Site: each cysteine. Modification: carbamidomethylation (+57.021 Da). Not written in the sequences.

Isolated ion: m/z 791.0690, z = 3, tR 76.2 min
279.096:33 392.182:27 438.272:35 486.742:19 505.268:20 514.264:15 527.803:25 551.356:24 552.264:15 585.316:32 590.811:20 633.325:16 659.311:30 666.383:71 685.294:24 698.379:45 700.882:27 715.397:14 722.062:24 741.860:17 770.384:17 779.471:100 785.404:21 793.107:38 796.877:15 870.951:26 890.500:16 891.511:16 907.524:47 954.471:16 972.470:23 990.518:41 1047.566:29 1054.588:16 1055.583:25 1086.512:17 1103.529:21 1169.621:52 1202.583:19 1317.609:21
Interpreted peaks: y6 (779.471), y5 (666.383), y9 (1169.621), y7 (907.524), y17^3 (698.379), y16^2 (990.518), y3 (438.272), b2 (279.096), y9^2 (585.316), b11^2 (659.311), b3 (392.182), y8^2 (527.803), y4 (551.356), b8 (972.470), b9 (1103.529), precursor-17^3 (785.404), b11 (1317.609), b4 (505.268), b10 (1202.583), b8^2 (486.742), b6 (770.384), y7-17+i (891.511), b5 (633.325), y7-17 (890.500), y8 (1054.588), b8-18 (954.471), b9^2 (552.264), b13^2 (796.877)
Putative peptide: YDLLQHTTMVDFQLDIYKK 99%
PTMs: none
Chemical formula: C109H167N25O32S
Calculated mass: 2370.1930 Da
Explained intensity: 75%
Cleavages seen: 14 of 18
Protein: Eukaryotic translation initiation factor 3 subunit E (EDS130_LOCUS21595, A0A814RES4)
Neutral mass: 2370.185 Da
Order not shown by the fragments: Y1-D2, Y17-K19

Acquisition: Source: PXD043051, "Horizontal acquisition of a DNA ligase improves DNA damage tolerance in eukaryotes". Organism: Adineta vaga. The sample: material: whole animal soluble protein extract. For digestion, trypsin was used. These spectra were measured on timsTOF Pro.